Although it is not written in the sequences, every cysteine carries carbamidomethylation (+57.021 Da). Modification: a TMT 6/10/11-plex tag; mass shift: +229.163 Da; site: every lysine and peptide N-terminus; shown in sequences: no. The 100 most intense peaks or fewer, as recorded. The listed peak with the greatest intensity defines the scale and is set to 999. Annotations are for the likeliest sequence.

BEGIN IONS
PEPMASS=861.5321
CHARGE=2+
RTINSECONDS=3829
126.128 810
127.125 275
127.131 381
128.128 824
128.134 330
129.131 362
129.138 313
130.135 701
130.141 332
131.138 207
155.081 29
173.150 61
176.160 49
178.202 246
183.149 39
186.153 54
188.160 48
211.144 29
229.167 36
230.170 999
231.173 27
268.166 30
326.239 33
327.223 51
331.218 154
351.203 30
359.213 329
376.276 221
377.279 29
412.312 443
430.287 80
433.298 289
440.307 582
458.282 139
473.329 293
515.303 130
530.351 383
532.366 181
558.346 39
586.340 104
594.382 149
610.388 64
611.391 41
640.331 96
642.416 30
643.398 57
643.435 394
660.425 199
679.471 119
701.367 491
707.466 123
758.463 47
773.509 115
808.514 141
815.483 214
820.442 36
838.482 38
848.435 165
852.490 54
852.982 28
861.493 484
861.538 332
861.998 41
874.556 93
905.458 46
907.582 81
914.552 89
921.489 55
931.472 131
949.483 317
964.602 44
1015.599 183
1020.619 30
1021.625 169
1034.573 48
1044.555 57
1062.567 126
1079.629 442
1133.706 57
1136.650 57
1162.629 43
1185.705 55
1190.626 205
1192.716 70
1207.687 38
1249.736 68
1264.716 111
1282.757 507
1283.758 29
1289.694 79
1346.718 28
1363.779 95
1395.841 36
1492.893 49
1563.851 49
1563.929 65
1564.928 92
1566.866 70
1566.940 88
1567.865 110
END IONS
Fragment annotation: y1 (376.276), y2 (473.329), y3 (530.351), y4 (643.435), y5 (758.463), y6 (815.483), y7 (914.552), y8 (1015.599), y10 (1185.705), y11 (1282.757), y12 (1395.841), b1 (327.223), b2 (440.307), b4 (594.382), b5 (707.466), b6 (808.514), b7 (907.582), b8 (964.602), b9 (1079.629), b10 (1192.716), b11 (1249.736), a2 (412.312), a5 (679.471), precursor^2 (861.538), internal LPG (268.166), whole tag (230.170), tag reporter (126.128), tag reporter (127.125), tag reporter (127.131), tag reporter (128.128), tag reporter (128.134), tag reporter (129.131), tag reporter (129.138), tag reporter (130.135), tag reporter (130.141), tag reporter (131.138), whole tag iso1 (231.173), y1 iso1 (377.279), y11 iso1 (1283.758)
Sequences that fit:
- PLPGITVGDIGPK, almost certain, 99%
Formula: C74[13C]8H138N16[15N]2O21 | Error: +0.2 ppm | Share of listed intensity explained: 63% | Cleavages seen: 12 of 12 | Neutral mass: 1721.050 Da | Cleavage: one end was not made by the enzyme

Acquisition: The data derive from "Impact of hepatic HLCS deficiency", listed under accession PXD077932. Organism of origin: Mus musculus. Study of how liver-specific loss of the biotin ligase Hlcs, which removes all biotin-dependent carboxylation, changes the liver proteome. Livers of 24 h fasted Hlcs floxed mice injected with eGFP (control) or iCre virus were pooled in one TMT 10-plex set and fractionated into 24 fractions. Recorded for this sample: run type: fraction series; material: liver; genotype: Hlcs floxed; time: 24 h fasted; tmt mix: eGFP-injected control and iCre-injected Hlcs liver knockout; fraction: 4. Protease for the digest: trypsin. Instrument: Orbitrap Fusion Lumos; fragmentation: HCD.